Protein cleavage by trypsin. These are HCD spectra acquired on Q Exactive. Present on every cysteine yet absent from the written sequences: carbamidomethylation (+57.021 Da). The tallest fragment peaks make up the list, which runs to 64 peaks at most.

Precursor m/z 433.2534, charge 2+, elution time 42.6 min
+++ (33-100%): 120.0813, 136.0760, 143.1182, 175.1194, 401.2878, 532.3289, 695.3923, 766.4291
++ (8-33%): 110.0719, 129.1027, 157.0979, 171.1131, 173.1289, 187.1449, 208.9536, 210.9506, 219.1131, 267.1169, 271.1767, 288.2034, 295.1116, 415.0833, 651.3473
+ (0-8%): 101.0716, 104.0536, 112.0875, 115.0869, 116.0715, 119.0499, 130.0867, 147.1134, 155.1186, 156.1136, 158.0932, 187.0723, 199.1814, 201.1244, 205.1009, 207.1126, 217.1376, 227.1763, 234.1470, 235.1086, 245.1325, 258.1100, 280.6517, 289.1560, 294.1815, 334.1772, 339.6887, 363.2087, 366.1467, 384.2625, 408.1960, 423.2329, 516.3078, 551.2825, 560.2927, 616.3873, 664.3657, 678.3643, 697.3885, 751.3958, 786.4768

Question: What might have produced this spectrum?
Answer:
1) VAYMILR 0.99

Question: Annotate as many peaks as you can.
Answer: {"immonium M": 104.0536, "immonium R-NH3": 112.0875, "immonium Y": 136.0760, "a2": 143.1182, "y1-NH3": 158.0932, "b2": 171.1131, "y1": 175.1194, "int. IL-CO": 199.1814, "int. AY-CO": 207.1126, "int. MI-CO": 217.1376, "int. IL": 227.1763, "int. AY": 235.1086, "int. MI": 245.1325, "int. YM-CO": 267.1169, "y2-NH3": 271.1767, "y2": 288.2034, "int. YM": 295.1116, "b3": 334.1772, "y5-NH3++": 339.6887, "int. AYM": 366.1467, "y3-NH3": 384.2625, "y3": 401.2878, "int. YMI": 408.1960, "y4": 532.3289, "b5-H2O": 560.2927, "y5-NH3": 678.3643, "y5": 695.3923, "y6": 766.4291}

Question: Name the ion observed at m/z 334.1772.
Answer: For m/z 334.1772, the assignment is b3: the first 3 residues (VAY), charge 1+.